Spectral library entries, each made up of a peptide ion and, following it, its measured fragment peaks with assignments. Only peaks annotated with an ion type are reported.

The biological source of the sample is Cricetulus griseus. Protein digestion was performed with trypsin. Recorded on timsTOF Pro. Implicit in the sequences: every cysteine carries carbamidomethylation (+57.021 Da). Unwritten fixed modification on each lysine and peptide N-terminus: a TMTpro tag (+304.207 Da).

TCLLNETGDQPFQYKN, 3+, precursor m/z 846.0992
120.081 <53.28> = immonium F
136.074 <17.67> = immonium Y
373.186 <10.96> = int. QPF
403.149 <6.36> = int. ETGD
406.268 <7.91> = b1
538.292 <4.59> = a2
548.335 <5.72> = y2-NH3
565.362 <40.86> = y2
566.294 <35.27> = b2
596.372 <9.03> = int. YK
651.382 <8.82> = a3
679.377 <65.96> = b3
711.401 <7.34> = y3-NH3
724.430 <6.43> = int. QYK
728.424 <76.31> = y3
792.460 <100.00> = b4
839.454 <16.98> = y4-NH3
856.484 <27.63> = y4
906.506 <39.39> = b5
968.549 <21.15> = int. PFQYK
1003.554 <12.33> = y5
1007.547 <6.51> = a6
1035.549 <28.90> = b6
1083.579 <20.52> = y6-NH3
1100.608 <86.95> = y6
1136.587 <16.56> = b7
1308.632 <7.69> = b9
1419.690 <13.13> = b10-NH3
1971.960 <7.33> = b14
Chance of being right: 99%